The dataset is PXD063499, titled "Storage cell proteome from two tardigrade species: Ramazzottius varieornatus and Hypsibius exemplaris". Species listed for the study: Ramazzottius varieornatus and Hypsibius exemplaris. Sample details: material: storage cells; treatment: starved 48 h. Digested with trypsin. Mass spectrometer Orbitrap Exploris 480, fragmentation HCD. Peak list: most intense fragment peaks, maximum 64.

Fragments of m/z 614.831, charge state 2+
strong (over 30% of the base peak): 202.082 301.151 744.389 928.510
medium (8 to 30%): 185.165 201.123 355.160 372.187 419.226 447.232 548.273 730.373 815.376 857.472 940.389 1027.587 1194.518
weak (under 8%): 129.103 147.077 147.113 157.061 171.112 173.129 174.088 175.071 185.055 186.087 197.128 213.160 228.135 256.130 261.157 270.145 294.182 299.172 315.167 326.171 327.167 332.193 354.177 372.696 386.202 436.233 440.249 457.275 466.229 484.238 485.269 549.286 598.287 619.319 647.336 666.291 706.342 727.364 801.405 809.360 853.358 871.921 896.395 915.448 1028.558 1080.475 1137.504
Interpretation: SNVALPVESANK (confidence 0.99)
Formula: C52H89N15O19
Theoretical neutral mass: 1227.6459 Da
Backbone bonds with an ion: 10 of 11
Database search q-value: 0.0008
Measured neutral mass: 1227.647 Da
Residues whose order the peaks leave open: S1-N2
Peak labels:
  147.113 y1 +K
  261.157 y2 +N
  332.193 y3 +A
  419.226 y4 +S
  548.273 y5 +E
  647.336 y6 +V
  744.389 y7 +P
  372.696 y7^2+
  857.472 y8 +L
  928.510 y9 +A
  1027.587 y10 +V
  202.082 b2 +SN
  301.151 b3 +V
  372.187 b4 +A
  485.269 b5 +L
  129.103 y1-H2O
  315.167 y3-NH3
  727.364 y7-NH3
  185.055 b2-NH3
  354.177 b4-H2O
  355.160 b4-NH3
  174.088 a2
  457.275 a5
  171.112 internal VA
  186.087 internal AN
  197.128 internal PV
  326.171 internal PVE
  484.238 internal PVESA
  598.287 internal PVESAN